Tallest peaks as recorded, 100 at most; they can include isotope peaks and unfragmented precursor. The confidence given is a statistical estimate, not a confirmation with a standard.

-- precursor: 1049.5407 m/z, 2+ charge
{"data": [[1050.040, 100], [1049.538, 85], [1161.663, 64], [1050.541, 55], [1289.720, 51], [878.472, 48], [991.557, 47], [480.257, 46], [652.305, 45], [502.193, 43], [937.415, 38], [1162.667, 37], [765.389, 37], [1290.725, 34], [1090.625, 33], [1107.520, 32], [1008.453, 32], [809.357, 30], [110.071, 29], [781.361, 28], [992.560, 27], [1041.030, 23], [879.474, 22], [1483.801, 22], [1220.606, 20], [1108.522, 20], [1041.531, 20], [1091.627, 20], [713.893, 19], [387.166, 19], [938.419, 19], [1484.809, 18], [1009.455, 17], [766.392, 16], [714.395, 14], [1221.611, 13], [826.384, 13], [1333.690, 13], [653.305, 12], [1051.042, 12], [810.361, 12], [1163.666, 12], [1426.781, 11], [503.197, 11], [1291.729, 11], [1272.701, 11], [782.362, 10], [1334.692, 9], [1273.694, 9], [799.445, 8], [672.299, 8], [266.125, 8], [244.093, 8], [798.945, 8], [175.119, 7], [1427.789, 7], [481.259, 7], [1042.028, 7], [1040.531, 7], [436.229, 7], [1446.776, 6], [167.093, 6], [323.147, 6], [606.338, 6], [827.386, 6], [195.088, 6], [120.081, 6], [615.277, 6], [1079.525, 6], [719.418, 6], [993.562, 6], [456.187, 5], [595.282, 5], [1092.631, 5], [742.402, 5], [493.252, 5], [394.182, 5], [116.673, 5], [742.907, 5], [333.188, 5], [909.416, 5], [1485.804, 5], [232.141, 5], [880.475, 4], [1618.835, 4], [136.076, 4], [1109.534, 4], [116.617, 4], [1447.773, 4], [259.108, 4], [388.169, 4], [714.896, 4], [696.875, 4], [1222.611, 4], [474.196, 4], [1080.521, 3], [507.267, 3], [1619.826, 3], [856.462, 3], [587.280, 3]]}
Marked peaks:
175.119 y1 +R
232.141 y2 +G
333.188 y3 +T
480.257 y4 +F
595.282 y5 +D
652.305 y6 +G
765.389 y7 +I
878.472 y8 +I
991.557 y9 +I
1090.625 y10 +V
1161.663 y11 +A
1289.720 y12 +Q
1426.781 y13 +H
713.893 y13 2+
1483.801 y14 +G
742.402 y14 2+
798.945 y15 2+ +L
856.462 y16 2+ +D
259.108 b2 +(pyro)-QF
387.166 b3 +Q
502.193 b4 +D
615.277 b5 +L
672.299 b6 +G
809.357 b7 +H
937.415 b8 +Q
1008.453 b9 +A
1107.520 b10 +V
1220.606 b11 +I
1333.690 b12 +I
1446.776 b13 +I
1618.835 b15 +GD
1272.701 y12-NH3
474.196 a4
587.280 a5
781.361 a7
909.416 a8
1079.525 a10
1040.531 p-H2O 2+
1041.030 p-NH3 2+
1049.538 p 2+
167.093 GH-CO internal
195.088 GH internal
244.093 QD internal
266.125 HQ internal
323.147 GHQ internal
394.182 GHQA internal
436.229 LGHQ internal
110.071 imm(H)
120.081 imm(F)
388.169 b3 M+1
481.259 y4 M+1
503.197 b4 M+1
653.305 y6 M+1
714.395 y13 2+ M+1
714.896 y13 2+ M+2
742.907 y14 2+ M+1
766.392 y7 M+1
782.362 a7 M+1
799.445 y15 2+ M+1
810.361 b7 M+1
879.474 y8 M+1
880.475 y8 M+2
938.419 b8 M+1
992.560 y9 M+1
993.562 y9 M+2
1009.455 b9 M+1
1041.531 p-NH3 2+ M+1
1042.028 p-NH3 2+ M+2
1050.040 p 2+ M+1
1050.541 p 2+ M+2
1051.042 p 2+ M+3
1080.521 a10 M+1
1091.627 y10 M+1
1092.631 y10 M+2
1108.522 b10 M+1
1109.534 b10 M+2
1162.667 y11 M+1
1163.666 y11 M+2
1221.611 b11 M+1
1222.611 b11 M+2
1273.694 y12-NH3 M+1
1290.725 y12 M+1
1291.729 y12 M+2
1334.692 b12 M+1
1427.789 y13 M+1
1447.773 b13 M+1
1484.809 y14 M+1
1485.804 y14 M+2
1619.826 b15 M+1
Likeliest peptide: (pyro)-QFQDLGHQAVIIIGDFTGR
Probability correct: 0.99
Theoretical neutral mass: 2097.0643 Da
Error: +1.2 ppm
Share of listed intensity explained: 96%
Backbone bonds with an ion: 17 of 18
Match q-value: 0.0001
Source protein: Tyrosine--tRNA ligase (tyrS, A0A857DPG7)
Residues: 77-95
Neutral mass: 2097.067 Da

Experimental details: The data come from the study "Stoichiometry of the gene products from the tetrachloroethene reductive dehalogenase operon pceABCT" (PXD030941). The sample under study is from Dehalobacter restrictus. Proteins were proteolysed with trypsin. Fragmentation by HCD; spectra measured on Orbitrap Exploris 480.